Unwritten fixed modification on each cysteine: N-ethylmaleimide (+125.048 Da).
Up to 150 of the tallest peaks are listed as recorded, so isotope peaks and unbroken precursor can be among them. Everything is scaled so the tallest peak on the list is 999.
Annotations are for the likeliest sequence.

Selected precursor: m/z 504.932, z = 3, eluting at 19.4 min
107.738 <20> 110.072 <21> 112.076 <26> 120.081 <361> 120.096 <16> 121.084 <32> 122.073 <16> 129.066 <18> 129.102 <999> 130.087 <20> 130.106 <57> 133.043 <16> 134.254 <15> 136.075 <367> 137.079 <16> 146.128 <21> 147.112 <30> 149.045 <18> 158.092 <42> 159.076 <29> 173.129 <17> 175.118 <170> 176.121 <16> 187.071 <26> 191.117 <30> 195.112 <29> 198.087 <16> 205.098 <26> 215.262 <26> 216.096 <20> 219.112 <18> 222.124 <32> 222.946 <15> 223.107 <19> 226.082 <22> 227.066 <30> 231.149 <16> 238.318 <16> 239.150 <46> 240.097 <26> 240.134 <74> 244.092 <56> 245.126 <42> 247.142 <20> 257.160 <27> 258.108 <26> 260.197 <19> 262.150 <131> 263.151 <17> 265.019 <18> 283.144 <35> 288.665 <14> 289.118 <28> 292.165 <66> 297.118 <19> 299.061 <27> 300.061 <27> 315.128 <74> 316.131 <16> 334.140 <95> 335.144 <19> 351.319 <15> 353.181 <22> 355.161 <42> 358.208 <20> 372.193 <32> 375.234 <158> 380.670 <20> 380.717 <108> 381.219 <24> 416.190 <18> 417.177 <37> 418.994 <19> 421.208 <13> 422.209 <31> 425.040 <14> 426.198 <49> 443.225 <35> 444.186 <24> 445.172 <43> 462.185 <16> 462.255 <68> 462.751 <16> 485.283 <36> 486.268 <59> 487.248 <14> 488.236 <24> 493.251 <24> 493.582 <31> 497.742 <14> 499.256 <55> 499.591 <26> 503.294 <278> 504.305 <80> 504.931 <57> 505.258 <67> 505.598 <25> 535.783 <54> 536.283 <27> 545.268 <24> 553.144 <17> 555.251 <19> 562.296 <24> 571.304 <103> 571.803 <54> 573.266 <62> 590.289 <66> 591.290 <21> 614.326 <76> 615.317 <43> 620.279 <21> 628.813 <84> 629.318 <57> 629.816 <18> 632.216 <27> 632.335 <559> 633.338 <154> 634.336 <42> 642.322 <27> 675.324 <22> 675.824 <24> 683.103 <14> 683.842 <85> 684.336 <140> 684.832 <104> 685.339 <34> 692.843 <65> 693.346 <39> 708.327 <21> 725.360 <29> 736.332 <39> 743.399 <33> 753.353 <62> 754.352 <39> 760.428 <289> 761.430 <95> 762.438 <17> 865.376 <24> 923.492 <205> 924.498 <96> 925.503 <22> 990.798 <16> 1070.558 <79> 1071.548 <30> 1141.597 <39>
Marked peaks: 175.12 y1 +R, 262.15 y2 +S, 375.23 y3 +L, 503.29 y4 +Q, 632.34 y5 +E, 760.43 y6 +K, 380.72 y6(2+), 923.49 y7 +Y, 462.26 y7(2+), 1070.56 y8 +F, 535.78 y8(2+), 1141.60 y9 +A, 571.30 y9(2+), 628.81 y10(2+) +D, 692.84 y11(2+) +Q, 257.16 b2 +KQ, 443.23 b4 +DA, 590.29 b5 +F, 753.35 b6 +Y, 158.09 y1-NH3, 245.13 y2-NH3, 358.21 y3-NH3, 485.28 y4-H2O, 486.27 y4-NH3, 614.33 y5-H2O, 743.40 y6-NH3, 562.30 y9-H2O(2+), 683.84 y11-H2O(2+), 684.34 y11-NH3(2+), 239.15 b2-H2O, 240.13 b2-NH3, 120.08 b2-H2O(2+), 355.16 b3-NH3, 426.20 b4-NH3, 573.27 b5-NH3, 736.33 b6-NH3, 725.36 a6, 499.26 parent-NH3(3+), 504.93 parent(3+), 159.08 int. DA-CO, 187.07 int. DA, 191.12 int. AF-CO, 216.10 int. QD-CO, 219.11 int. AF, 240.10 int. EQ-H2O, 244.09 int. QD, 258.11 int. EQ, 292.17 int. YK, 315.13 int. QDA, 334.14 int. DAF, 421.21 int. YKE, 136.08 immonium Y, 137.08 immonium Y 13C, 176.12 y1 13C, 263.15 y2 13C, 316.13 int. QDA 13C, 335.14 int. DAF 13C, 381.22 y6(2+) 13C, 499.59 parent-NH3(3+) 13C, 536.28 y8(2+) 13C, 571.80 y9(2+) 13C, 591.29 b5 13C, 629.32 y10(2+) 13C, 629.82 y10(2+) 13C2, 633.34 y5 13C, 634.34 y5 13C2, 684.83 y11-NH3(2+) 13C, 685.34 y11-NH3(2+) 13C2, 693.35 y11(2+) 13C, 754.35 b6 13C, 761.43 y6 13C, 762.44 y6 13C2, 924.50 y7 13C, 925.50 y7 13C2
First choice: KQDAFYKEQLSR (prob. 99%)
Modifications: none
Matched intensity: 68%
Bond coverage: 11 of 11
Measured neutral mass: 1511.774 Da

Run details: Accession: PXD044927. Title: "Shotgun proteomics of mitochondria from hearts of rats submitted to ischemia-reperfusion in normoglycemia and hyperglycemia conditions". Sample origin: Rattus norvegicus. Sample details: material: cardiac mitochondria; treatment: ex vivo ischemia-reperfusion; medium: hyperglycemic Krebs-Henseleit buffer. Enzymatic digestion was performed using trypsin. Source instrument: Q Exactive HF.